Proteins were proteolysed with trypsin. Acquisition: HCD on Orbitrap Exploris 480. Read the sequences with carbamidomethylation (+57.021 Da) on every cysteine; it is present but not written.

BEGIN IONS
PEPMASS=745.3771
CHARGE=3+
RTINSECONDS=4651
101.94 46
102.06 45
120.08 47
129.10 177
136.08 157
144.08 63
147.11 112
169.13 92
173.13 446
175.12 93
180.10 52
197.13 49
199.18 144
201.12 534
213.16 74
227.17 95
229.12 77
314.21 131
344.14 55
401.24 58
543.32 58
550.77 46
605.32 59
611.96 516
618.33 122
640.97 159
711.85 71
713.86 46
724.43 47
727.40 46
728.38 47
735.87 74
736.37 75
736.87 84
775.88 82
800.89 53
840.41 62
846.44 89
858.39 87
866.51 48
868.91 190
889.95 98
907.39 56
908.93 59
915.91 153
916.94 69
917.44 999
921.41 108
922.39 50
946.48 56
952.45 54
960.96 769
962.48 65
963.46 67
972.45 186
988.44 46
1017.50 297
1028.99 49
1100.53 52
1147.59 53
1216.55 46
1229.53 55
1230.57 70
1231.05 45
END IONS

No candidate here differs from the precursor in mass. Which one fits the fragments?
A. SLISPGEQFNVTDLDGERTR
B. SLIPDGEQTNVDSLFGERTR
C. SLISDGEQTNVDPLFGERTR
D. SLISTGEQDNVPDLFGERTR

A
The matched b and y ions number 13 for A, 7 for B, 8 for C and 8 for D.

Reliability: good
Identified fragments: 175.12 y1; 618.33 y5; 846.44 y7; 711.85 y12^2; 775.88 y13^2; 840.41 y14^2; 868.91 y15^2; 917.44 y16^2; 960.96 y17^2; 640.97 y17^3; 1017.50 y18^2; 201.12 b2; 314.21 b3; 401.24 b4; 908.93 y16-NH3^2; 173.13 a2; 199.18 int LI-CO; 227.17 int LI; 229.12 int DL; 344.14 int DLD; 102.06 immonium E; 120.08 immonium F